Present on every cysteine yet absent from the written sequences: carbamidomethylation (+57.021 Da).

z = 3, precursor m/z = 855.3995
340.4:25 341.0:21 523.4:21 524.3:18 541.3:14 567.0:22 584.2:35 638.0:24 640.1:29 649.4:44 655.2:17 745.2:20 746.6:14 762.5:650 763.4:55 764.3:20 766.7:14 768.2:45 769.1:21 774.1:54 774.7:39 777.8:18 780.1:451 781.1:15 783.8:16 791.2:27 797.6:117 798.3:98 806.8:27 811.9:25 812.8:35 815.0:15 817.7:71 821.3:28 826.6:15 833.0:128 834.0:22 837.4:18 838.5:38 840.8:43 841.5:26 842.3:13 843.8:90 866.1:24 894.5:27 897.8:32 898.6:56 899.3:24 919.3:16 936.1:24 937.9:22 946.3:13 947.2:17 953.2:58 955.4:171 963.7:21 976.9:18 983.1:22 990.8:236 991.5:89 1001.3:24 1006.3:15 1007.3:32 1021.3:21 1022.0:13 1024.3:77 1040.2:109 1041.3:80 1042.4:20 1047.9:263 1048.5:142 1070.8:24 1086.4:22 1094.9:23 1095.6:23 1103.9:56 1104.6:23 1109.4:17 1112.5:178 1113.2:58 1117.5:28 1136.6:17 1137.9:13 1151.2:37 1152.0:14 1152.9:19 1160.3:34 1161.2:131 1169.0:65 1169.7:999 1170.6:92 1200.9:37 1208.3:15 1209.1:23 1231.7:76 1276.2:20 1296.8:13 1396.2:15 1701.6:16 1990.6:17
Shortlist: {"LINENANNSAPEEKSGEEDFQTK": "99%"}
Theoretical neutral mass: 2563.1674 Da; Share of listed intensity explained: 59%; Backbone bonds with an ion: 15 of 22; Protein: PTS system glucitol/sorbitol-specific IIC component (C8U37_11151, A0A2T5IJG2); Precursor neutral mass: 2563.177 Da; Order taken from the database: P11-E12, E13-K14, S15-E17, Q21-K23
Fragment annotation:
- y21^2, 1169.7
- y13^2, 762.5
- y21^3, 780.1
- y19^2, 1047.9
- y18^2, 990.8
- y20^2, 1112.5
- y17^2, 955.4
- y21-17^2, 1161.2
- y9, 1040.2
- y14^2, 798.3
- b10-17, 1024.3
- y22^3, 817.7
- y11^2, 649.4
- b5, 584.2
- y11-18^2, 640.1
- y15^2, 841.5
- b17^2, 899.3
- b20^2, 1094.9
- b5-17, 567.0
- b18^2, 963.7
- b3, 341.0
- b19^2, 1021.3

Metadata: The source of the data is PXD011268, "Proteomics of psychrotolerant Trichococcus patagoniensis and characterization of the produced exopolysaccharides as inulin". Sample: Trichococcus patagoniensis. Sample details: strain: DSM 18806T; material: cells; treatment: growth at 30 °C; extract: French press lysate, in-gel tryptic digest; fraction: gel slice c. Digest: trypsin. Spectra from LTQ Orbitrap, fragmentation method CID. Fragment tolerance: 0.5 m/z.